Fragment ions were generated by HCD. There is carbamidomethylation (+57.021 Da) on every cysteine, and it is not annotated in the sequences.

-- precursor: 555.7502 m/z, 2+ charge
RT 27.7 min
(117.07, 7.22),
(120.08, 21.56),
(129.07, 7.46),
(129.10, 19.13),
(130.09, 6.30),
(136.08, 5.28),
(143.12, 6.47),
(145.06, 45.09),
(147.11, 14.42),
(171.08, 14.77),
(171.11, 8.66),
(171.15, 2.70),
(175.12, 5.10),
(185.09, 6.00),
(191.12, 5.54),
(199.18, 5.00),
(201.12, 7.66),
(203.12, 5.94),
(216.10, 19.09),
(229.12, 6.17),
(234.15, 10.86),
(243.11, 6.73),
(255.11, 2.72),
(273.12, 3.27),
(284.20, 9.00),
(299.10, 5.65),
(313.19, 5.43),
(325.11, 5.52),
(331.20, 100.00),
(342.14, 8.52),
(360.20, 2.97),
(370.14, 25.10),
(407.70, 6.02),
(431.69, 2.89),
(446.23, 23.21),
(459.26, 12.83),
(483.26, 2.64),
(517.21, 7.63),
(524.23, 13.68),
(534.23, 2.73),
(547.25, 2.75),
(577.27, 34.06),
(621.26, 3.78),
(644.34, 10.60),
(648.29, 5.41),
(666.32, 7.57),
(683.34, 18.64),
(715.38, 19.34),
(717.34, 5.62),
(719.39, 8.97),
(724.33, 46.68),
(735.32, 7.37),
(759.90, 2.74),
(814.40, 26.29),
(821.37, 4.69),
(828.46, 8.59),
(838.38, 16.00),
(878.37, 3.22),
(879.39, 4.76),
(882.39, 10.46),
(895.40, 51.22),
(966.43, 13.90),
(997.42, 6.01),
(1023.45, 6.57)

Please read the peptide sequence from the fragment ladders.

Charge 2+ and m/z 555.7502 put the neutral mass of the precursor at 1109.486 Da.

From the C-terminus, the y series, with water plus one proton (19.018) as its origin:
y1 147.11: +128.09 = K
y2 234.15: +87.04 = S
y3 331.20: +97.05 = P
y4 446.23: +115.03 = D
y5 577.27: +131.04 = M
y6 724.33: +147.06 = F
y7 838.38: +114.05 = N
y8 895.40: +57.02 = G
y9 966.43: +71.03 = A
y10 1023.45: +57.02 = G
From the end of the y ladder to the whole peptide (MH+): 87.04 = S

Series: b; read from: N-terminus; start: a proton (1.007):
b2 145.06: +144.05 = tentatively G + S, order unknown
b3 216.10: +71.04 = A
b4 273.12: +57.02 = G
b6 534.23: +261.11 = tentatively F + N, order unknown

The peptide SGAGNFMDPSK is the match, with a theoretical mass of 1109.481 Da.

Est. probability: 99%
Interpreted peaks: y1 147.11, y2 234.15, y3 331.20, y4 446.23, y5 577.27, y6 724.33, y7 838.38, y8 895.40, y9 966.43, y10 1023.45, b2 145.06, b3 216.10, b4 273.12, b6 534.23, y1-H2O 129.10, y1-NH3 130.09, y3-H2O 313.19, y8-NH3 878.37, b4-H2O 255.11, b5-NH3 370.14, b6-NH3 517.21, a2 117.07, int(GA) 129.07, int(PS) 185.09, int(AGN) 243.11, immonium F 120.08